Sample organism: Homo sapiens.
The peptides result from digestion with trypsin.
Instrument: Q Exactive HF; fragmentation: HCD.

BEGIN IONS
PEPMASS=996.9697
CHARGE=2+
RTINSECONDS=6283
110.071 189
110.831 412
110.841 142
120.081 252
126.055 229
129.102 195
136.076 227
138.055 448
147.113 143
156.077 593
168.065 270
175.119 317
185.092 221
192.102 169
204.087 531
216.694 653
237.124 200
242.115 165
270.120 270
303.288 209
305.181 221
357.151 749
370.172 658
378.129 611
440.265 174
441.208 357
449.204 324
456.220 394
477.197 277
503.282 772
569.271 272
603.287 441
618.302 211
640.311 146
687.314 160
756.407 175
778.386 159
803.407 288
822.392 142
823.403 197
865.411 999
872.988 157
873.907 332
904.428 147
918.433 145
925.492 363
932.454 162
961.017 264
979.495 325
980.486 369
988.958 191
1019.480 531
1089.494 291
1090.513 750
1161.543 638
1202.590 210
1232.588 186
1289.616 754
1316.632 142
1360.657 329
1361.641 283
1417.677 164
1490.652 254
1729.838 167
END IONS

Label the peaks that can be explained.
147.11  y1
305.18  y3
503.28  y5
918.43  y8
1089.49  y10
1316.63  y12
1417.68  y13
378.13  b3
477.20  b4
1490.65  b13
129.10  y1-18
449.20  a4
110.07  H immonium
120.08  F immonium
136.08  Y immonium

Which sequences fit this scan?
* FDDVVTNLGNHYDPTTGK, 0.99

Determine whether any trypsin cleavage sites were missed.
No site was missed.

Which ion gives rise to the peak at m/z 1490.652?
m/z 1490.652 represents b13, namely the first 13 residues (FDDVVTNLGNHYD), charge 1+.

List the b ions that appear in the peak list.
b3, b4 and b13.